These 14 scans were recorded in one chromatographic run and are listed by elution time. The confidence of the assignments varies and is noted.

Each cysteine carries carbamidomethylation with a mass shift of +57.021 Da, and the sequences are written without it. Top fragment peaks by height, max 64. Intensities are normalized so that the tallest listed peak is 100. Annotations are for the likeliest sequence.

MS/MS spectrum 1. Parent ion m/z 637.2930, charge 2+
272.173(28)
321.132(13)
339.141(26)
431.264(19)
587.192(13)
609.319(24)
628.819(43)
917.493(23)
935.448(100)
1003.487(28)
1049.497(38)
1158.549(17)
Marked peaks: 431.26 y4, 935.45 y8, 1049.50 y9 +N, 339.14 b3 +SHN, 321.13 b3-H2O
What it could be: {"SHNPYEDNGIK": 0.90}
Mods: none
Theoretical neutral mass: 1272.5735 Da
Explained intensity: 53%
Species: Myxococcus xanthus

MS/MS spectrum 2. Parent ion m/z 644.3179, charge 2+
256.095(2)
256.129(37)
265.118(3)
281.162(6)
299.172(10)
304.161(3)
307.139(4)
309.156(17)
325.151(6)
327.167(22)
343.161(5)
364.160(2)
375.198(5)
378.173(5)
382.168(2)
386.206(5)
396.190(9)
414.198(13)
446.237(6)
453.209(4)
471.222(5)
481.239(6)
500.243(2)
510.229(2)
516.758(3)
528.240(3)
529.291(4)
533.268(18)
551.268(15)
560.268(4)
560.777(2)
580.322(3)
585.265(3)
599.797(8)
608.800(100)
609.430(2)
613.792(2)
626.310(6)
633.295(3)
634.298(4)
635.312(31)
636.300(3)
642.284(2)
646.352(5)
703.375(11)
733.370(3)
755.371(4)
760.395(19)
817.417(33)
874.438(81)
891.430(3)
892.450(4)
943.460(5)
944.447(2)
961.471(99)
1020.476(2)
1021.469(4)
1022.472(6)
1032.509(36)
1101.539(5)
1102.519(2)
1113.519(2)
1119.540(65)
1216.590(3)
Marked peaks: 304.16 y2 +ER, 375.20 y3 +A, 446.24 y4 +A, 533.27 y5 +S, 646.35 y6 +L, 703.38 y7 +G, 760.40 y8 +G, 817.42 y9 +G, 874.44 y10 +G, 961.47 y11 +S, 481.24 y11++, 1032.51 y12 +A, 516.76 y12++, 1119.54 y13 +S, 560.27 y13++, 1216.59 y14 +P, 608.80 y14++, 256.13 b3 +APS, 327.17 b4 +A, 414.20 b5 +S, 471.22 b6 +G, 528.24 b7 +G, 585.27 b8 +G, 642.28 b9 +G, 755.37 b10 +L, 1113.52 b14, 943.46 y11-H2O, 944.45 y11-NH3, 1101.54 y13-H2O, 1102.52 y13-NH3, 551.27 y13-H2O++, 599.80 y14-H2O++, 309.16 b4-H2O, 396.19 b5-H2O, 453.21 b6-H2O, 510.23 b7-H2O, 299.17 a4, 386.21 a5, 500.24 a7, 635.31 p-H2O++, 343.16 internal PSAS
What it could be: {"APSASGGGGLSAAER": 0.99}
Mods: none
Theoretical neutral mass: 1286.6215 Da
Explained intensity: 90%
Species: Myxococcus xanthus

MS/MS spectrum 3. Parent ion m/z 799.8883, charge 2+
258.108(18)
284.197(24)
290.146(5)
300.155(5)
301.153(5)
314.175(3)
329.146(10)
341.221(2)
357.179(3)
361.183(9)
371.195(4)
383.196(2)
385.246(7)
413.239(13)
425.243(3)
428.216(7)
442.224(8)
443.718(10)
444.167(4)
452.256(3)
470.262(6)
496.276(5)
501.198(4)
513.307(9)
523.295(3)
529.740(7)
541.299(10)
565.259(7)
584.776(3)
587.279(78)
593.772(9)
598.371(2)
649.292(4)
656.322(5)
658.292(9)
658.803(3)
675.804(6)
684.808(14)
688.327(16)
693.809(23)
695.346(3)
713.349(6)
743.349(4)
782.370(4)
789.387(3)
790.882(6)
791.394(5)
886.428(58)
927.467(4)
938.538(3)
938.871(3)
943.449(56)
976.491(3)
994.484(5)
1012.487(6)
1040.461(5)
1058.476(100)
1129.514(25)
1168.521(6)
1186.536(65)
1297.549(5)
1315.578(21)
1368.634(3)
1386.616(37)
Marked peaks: 290.15 y2 +DR, 361.18 y3 +A, 587.28 y5 +PE, 688.33 y6 +T, 886.43 y8 +PT, 443.72 y8++, 943.45 y9 +G, 1058.48 y10 +N(deam), 529.74 y10++, 1129.51 y11 +A, 565.26 y11++, 1186.54 y12 +G, 593.77 y12++, 1315.58 y13 +E, 658.29 y13++, 1386.62 y14 +A, 693.81 y14++, 743.35 y15++ +V, 284.20 b3 +LVA, 413.24 b4 +E, 470.26 b5 +G, 541.30 b6 +A, 656.32 b7 +N(deam), 713.35 b8 +G, 1012.49 b11 +PTT, 1040.46 y10-H2O, 1168.52 y12-H2O, 649.29 y13-H2O++, 684.81 y14-H2O++, 452.26 b5-H2O, 994.48 b11-H2O, 385.25 a4, 513.31 a6, 790.88 p-H2O++, 258.11 internal AEG, 300.16 internal VAE, 329.15 internal AEGA, 357.18 internal VAEG
What it could be: {"LVAEGAN(deam)GPTTPEADR": 0.99}
Mods: deamidation on N7
Theoretical neutral mass: 1597.7584 Da
Explained intensity: 88%
Species: Myxococcus xanthus

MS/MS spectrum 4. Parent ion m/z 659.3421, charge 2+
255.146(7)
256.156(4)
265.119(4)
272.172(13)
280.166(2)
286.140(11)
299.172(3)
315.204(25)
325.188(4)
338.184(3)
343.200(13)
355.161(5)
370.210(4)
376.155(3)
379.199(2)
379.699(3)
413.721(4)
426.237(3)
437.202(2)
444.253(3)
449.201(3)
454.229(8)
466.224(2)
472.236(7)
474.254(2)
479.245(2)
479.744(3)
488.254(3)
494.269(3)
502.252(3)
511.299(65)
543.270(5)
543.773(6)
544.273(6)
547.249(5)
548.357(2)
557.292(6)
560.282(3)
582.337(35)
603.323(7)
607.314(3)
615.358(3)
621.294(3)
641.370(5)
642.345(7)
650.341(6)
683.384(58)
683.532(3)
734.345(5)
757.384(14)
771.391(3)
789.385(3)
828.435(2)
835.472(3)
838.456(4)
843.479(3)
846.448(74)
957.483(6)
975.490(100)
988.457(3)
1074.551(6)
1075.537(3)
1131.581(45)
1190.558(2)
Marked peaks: 272.17 y2 +PR, 511.30 y5 +PAA, 582.34 y6 +A, 683.38 y7 +T, 846.45 y8 +Y, 488.25 y9++ +E, 1074.55 y10 +V, 1131.58 y11 +G, 343.20 b4, 472.24 b5 +E, 255.15 y2-NH3, 494.27 y5-NH3, 828.44 y8-H2O, 479.25 y9-H2O++, 557.29 y11-H2O++, 607.31 y12-NH3++, 325.19 b4-H2O, 454.23 b5-H2O, 789.39 b8-H2O, 315.20 a4, 650.34 p-H2O++, 265.12 internal YT, 286.14 internal GVE, 449.20 internal GVEY
What it could be: {"SVGVEYTAPAAPR": 0.99}
Mods: none
Theoretical neutral mass: 1316.6725 Da
Explained intensity: 61%
Species: Myxococcus xanthus

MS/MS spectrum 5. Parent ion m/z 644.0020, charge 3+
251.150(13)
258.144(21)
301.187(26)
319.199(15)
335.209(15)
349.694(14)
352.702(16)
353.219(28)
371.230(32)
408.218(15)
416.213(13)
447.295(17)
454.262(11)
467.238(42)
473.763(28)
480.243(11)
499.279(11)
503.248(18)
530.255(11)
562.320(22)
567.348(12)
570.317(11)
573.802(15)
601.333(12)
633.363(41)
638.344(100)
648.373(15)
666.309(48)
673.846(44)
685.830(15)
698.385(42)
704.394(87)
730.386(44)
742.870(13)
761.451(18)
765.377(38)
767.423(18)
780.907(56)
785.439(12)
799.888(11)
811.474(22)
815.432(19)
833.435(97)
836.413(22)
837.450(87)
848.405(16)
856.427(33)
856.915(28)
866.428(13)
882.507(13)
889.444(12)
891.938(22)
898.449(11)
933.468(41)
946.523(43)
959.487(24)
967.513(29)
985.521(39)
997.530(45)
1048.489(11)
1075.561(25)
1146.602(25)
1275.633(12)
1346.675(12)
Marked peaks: 301.19 y3 +GPK, 416.21 y4 +N(deam), 503.25 y5 +S, 666.31 y6 +Y, 765.38 y7 +V, 836.41 y8 +A, 933.47 y9 +P, 467.24 y9++, 1048.49 y10 +D, 499.28 b5, 570.32 b6 +A, 698.39 b7 +Q, 349.69 b7++, 811.47 b8 +L, 882.51 b9 +A, 997.53 b10 +D, 856.92 y17-H2O++, 353.22 b4-NH3
What it could be: {"KAGLEAQLADPAVYSN(deam)GPK": 0.99}
Mods: deamidation on N16
Theoretical neutral mass: 1928.9844 Da
Explained intensity: 27%
Species: Myxococcus xanthus

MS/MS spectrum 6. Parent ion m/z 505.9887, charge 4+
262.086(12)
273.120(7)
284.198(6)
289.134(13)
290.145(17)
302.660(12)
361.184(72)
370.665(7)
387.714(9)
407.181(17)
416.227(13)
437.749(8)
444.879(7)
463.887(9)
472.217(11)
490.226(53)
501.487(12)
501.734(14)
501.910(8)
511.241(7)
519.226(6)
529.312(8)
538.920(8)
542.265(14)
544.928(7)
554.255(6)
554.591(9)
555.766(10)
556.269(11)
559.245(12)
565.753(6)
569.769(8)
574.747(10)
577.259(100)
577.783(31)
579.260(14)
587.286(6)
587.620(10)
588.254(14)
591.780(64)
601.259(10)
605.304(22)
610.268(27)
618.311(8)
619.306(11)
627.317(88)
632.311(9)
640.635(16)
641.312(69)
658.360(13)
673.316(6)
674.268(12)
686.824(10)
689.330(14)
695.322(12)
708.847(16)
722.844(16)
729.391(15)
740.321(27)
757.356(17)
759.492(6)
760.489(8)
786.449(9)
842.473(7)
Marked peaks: no ion series assigned
What it could be: unidentified

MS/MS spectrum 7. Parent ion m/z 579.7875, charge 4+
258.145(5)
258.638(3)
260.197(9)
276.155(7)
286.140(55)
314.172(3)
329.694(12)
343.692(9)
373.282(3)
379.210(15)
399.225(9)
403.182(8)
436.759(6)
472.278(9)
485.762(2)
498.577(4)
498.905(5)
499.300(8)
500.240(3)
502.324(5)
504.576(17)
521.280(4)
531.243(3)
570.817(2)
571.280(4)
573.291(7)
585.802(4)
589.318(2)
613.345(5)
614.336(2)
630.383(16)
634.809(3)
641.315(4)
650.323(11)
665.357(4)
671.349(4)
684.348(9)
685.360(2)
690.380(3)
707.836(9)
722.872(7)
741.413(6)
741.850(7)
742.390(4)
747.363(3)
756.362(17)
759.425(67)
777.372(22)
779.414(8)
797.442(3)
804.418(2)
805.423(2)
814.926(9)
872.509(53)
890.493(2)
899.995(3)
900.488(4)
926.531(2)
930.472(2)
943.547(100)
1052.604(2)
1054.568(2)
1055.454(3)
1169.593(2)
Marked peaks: 485.76 y7++, 521.28 y8++ +A, 585.80 y9++ +E, 650.32 y10++ +E, 707.84 y11++ +D, 756.36 y12++ +P, 504.58 y12+++, 690.38 b6, 804.42 b7 +N, 641.32 y10-H2O++, 747.36 y12-H2O++, 500.24 b9-NH3++, 805.42 b7 M+1
What it could be: {"YKIEVGNPDEEAYREIFSR at M+1": 0.85}
Mods: none
Theoretical neutral mass: 2314.1230 Da
Explained intensity: 13%
Species: Myxococcus xanthus

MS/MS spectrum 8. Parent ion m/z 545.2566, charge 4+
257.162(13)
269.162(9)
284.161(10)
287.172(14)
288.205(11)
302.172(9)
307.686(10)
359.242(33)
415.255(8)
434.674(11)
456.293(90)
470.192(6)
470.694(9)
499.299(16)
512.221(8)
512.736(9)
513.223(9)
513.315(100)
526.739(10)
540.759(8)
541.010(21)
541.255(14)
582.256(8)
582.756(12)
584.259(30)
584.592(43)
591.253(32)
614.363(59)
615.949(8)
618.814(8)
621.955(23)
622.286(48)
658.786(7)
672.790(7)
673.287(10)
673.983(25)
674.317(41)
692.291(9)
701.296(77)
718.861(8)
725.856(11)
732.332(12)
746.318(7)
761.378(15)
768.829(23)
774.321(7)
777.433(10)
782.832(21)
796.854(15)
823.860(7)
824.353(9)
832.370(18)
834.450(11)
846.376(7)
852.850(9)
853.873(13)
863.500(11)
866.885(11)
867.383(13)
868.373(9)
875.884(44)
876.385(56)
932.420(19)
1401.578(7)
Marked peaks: 288.21 y2 +LR, 359.24 y3 +A, 456.29 y4 +P, 513.32 y5 +G, 257.16 y5++, 614.36 y6 +T, 307.69 y6++, 777.43 y7 +Y, 834.45 y8 +G, 732.33 y13++, 796.85 y14++ +E, 832.37 y15++ +A, 875.88 y16++ +S, 932.42 y17++ +I, 1401.58 b14, 823.86 y15-NH3++, 866.89 y16-H2O++, 867.38 y16-NH3++, 540.76 p-H2O++++, 541.01 p-NH3++++, 876.39 y16++ M+1
What it could be: {"GTGVISAEDAIEYGYTGPALR + a calcium ion in place of two protons (+37.947 Da) (site open)": 0.90}
Species: Myxococcus xanthus

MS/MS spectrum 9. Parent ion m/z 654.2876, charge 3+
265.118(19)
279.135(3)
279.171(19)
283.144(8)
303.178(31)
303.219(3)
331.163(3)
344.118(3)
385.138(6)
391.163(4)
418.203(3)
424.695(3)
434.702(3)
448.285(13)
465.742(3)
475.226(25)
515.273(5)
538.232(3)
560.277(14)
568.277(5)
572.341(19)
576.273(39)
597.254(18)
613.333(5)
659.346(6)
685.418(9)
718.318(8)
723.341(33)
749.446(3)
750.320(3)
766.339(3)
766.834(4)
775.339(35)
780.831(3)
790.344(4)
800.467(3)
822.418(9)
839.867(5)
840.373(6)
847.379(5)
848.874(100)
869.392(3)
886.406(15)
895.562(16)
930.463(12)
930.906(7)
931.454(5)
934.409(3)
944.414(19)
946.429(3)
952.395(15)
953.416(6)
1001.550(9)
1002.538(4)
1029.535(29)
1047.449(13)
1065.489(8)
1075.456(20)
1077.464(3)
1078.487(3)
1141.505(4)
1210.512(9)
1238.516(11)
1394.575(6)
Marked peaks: 303.18 y3 +GAR, 418.20 y4 +D, 475.23 y5 +G, 576.27 y6 +T, 723.34 y7 +F, 886.41 y8 +Y, 718.32 y13++, 775.34 y14++ +N, 848.87 y15++ +F, 265.12 b2 +TY, 790.34 b6, 944.41 b8 +PG, 1075.46 b9 +M, 1238.52 b10 +Y, 434.70 y8-H2O++, 766.34 y14-H2O++, 839.87 y15-H2O++, 766.83 y14-H2O++ M+1, 840.37 y15-H2O++ M+1
What it could be: {"TYFNELPGMYFTGDGAR and a sodium ion in place of a proton (+21.982 Da), position not fixed by the fragments": 0.90}
Species: Myxococcus xanthus

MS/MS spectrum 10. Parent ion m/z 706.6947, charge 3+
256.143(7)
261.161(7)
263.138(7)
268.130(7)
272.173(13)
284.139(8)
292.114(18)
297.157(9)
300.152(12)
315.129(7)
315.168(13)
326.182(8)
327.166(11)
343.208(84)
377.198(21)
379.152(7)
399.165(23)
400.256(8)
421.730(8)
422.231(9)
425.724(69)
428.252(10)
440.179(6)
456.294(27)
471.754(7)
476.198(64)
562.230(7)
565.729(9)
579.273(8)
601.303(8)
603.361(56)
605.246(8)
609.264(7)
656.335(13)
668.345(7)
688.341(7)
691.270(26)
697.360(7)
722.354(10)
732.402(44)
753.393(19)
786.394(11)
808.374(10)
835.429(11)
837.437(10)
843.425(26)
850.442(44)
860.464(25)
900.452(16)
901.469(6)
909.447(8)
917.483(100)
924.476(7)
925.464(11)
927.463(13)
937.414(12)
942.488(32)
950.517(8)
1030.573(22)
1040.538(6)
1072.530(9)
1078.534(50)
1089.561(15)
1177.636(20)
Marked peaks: 272.17 y2 +PR, 656.34 y6, 753.39 y7 +P, 377.20 y7++, 850.44 y8 +P, 425.72 y8++, 1078.53 y10 +PM, 300.15 b3 +ALD, 601.30 b6 +LGM, 927.46 b10, 1040.54 b11 +I, 901.47 y18-NH3++, 909.45 b10-H2O, 327.17 internal PSAA, 579.27 internal PPPSAE
What it could be: {"ALDLGMPSAAIPMPPPSAEPR": 0.85}
Mods: none
Theoretical neutral mass: 2117.0649 Da
Explained intensity: 26%
Species: Myxococcus xanthus

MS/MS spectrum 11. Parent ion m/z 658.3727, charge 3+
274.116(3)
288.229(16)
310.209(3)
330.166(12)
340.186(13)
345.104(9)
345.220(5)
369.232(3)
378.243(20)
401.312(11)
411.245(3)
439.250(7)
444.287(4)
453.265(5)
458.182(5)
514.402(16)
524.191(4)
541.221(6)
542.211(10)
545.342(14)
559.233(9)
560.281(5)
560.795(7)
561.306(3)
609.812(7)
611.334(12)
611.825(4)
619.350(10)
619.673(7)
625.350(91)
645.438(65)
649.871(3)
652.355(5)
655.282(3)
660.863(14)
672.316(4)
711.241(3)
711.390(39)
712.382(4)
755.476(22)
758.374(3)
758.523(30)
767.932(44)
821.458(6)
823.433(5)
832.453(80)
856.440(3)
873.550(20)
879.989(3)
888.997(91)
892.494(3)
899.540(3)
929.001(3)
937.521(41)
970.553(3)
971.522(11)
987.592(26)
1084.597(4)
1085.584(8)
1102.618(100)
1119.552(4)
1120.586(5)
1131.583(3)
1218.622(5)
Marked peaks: no ion series assigned
What it could be: unassigned

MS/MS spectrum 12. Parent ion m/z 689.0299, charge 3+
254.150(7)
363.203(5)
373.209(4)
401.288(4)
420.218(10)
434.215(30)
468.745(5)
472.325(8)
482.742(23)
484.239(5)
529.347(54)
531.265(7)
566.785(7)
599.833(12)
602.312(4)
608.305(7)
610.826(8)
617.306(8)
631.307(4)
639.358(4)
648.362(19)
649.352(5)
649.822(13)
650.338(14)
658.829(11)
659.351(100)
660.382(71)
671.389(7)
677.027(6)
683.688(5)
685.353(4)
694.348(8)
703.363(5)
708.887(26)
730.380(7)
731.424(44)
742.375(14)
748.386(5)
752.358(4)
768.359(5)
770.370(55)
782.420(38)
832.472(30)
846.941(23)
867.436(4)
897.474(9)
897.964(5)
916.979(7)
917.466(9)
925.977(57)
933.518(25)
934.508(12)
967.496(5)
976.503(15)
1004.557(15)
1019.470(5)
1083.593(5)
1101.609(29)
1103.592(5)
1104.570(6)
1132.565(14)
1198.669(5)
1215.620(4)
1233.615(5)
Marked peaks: no ion series assigned
What it could be: unassigned

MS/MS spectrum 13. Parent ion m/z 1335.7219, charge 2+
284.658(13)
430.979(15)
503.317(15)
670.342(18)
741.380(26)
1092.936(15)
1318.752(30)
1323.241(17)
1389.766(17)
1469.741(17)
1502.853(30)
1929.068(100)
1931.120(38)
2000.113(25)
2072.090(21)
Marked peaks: 1318.75 y13, 1389.77 y14 +A, 1502.85 y15 +L, 1929.07 y19, 2000.11 y20 +A, 670.34 b6, 741.38 b7 +A
What it could be: {"ELDQLAAPDTLLATNTTALSVTAIAR at M+1": 0.60}

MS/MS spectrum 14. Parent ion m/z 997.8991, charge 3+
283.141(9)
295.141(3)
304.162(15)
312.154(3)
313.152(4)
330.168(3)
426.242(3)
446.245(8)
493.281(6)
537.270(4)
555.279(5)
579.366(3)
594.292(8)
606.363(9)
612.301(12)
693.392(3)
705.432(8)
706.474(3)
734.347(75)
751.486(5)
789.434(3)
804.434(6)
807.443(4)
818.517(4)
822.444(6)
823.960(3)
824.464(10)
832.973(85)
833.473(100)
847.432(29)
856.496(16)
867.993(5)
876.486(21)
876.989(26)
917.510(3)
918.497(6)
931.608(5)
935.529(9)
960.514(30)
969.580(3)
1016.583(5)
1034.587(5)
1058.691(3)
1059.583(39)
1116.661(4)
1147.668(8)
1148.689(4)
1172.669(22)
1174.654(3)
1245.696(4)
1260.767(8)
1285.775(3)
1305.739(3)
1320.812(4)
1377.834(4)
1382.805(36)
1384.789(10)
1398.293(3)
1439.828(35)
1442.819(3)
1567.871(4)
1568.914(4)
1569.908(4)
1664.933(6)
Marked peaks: 446.25 y4, 856.50 y8, 969.58 y9 +L, 1116.66 y10 +F, 1245.70 y11 +E, 807.44 y15++, 751.49 b7, 1058.69 b10 +PPI, 579.37 b11++ +V, 1320.81 b12 +Y, 1377.83 b13 +G, 823.96 b16++ +PGD, 1059.58 b20-NH3++, 824.46 b16++ M+1
What it could be: {"VPSVIVRPPIVYGPGDVEFLPSLLPMAK at M+1": 0.90}
Mods: none
Theoretical neutral mass: 2989.6715 Da
Explained intensity: 14%
Species: Myxococcus xanthus

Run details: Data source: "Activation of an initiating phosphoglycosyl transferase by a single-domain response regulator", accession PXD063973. Organism: Myxococcus xanthus DK 1622. The study asks how the phosphorylated single-domain response regulator EpsW activates exopolysaccharide biosynthesis in Myxococcus xanthus. It compares whole-cell proteomes of an epsW deletion mutant and wild type, and uses MiniTurbo proximity labelling (mTurbo-EpsW versus an sfGFP-mTurbo control) in wild type, difE and difD difG mutant backgrounds to find EpsW interaction partners. The sample: strain: DK1622 background; material: cells. Enzyme: trypsin. Instrument = Orbitrap Exploris 480; fragmentation = HCD.